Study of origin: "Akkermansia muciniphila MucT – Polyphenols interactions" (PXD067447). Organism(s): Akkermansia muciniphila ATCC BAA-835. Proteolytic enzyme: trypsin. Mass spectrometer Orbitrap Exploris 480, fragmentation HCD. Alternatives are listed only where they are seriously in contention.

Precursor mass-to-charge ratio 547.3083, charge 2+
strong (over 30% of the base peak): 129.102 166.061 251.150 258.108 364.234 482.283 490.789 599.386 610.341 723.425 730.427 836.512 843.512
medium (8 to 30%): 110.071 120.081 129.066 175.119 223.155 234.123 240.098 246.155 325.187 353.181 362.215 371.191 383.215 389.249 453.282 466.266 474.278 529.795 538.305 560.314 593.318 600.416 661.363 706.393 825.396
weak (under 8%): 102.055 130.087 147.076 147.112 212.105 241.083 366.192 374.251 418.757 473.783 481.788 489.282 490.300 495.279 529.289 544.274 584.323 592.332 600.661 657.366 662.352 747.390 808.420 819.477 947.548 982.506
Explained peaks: 102.055 = a1, 110.071 = immonium H, 175.119 = y1, 240.098 = b2-H2O, 241.083 = b2-NH3, 246.155 = y2, 258.108 = b2, 353.181 = b3-H2O, 362.215 = y6 2+, 366.192 = y3-NH3, 371.191 = b3, 383.215 = y3, 418.757 = y7 2+, 466.266 = b4-H2O, 474.278 = y8-NH3 2+, 482.283 = y4, 538.305 = parent-H2O 2+, 593.318 = y5-NH3, 610.341 = y5, 706.393 = y6-NH3, 723.425 = y6, 819.477 = y7-NH3, 836.512 = y7, 947.548 = y8-NH3
Candidate: EQILQVHAR - confident
Modifications: none; Theoretical neutral mass: 1092.6040 Da; Mass error: -1.8 ppm; Cleavages seen: 7 of 8; Organism: Akkermansia muciniphila; Precursor neutral mass: 1092.602 Da; Order taken from the database: E1-Q2
Apparently also in the isolation window: IHIMPIGGKK, 2+, precursor 547.33. Ions: 147.112 = y1, 251.150 = b2, 364.234 = b3, 389.249 = y4, 599.386 = y6, 730.427 = y7, 843.512 = y8